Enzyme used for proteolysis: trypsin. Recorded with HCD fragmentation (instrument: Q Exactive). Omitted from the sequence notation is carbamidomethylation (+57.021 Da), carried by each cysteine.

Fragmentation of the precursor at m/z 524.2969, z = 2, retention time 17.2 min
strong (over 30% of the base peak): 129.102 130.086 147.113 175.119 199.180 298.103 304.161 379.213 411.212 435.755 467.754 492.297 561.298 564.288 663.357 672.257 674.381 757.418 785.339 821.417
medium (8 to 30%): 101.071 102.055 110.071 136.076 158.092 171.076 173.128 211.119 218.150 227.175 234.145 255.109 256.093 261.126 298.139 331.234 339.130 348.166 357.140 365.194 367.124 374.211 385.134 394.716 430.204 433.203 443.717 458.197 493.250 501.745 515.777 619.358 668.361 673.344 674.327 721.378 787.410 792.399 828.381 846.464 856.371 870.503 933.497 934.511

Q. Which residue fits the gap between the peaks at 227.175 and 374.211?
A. Gap of 147.036 observed, consistent with residue mass 147.035 for methionine (M) with oxidation.

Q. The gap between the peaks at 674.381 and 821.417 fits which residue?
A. Observed difference: 147.036. Matching residue: methionine (M) with oxidation. Residue mass: 147.035.

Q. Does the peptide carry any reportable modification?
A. Yes, specifically oxidation on M3.

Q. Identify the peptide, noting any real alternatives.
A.
- ILM[Oxidation]LKEER (secure, 99%)

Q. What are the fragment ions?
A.
102.055	Imm-E
158.092	y1-NH3
175.119	y1
199.180	a2
227.175	b2
304.161	y2
374.211	b3
379.213	y6-CH4SO++
411.212	y6++
433.203	y3
435.755	y7-CH4SO++
467.754	y7++
492.297	prec-CH4SO++
561.298	y4
674.381	y5
757.418	y6-CH4SO
821.417	y6
870.503	y7-CH4SO

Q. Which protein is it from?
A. cGMP-dependent protein kinase 1 (PRKG1, Q13976), residues 11 to 18.

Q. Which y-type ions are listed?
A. y1, y2, y3, y4, y5, y6 and y7.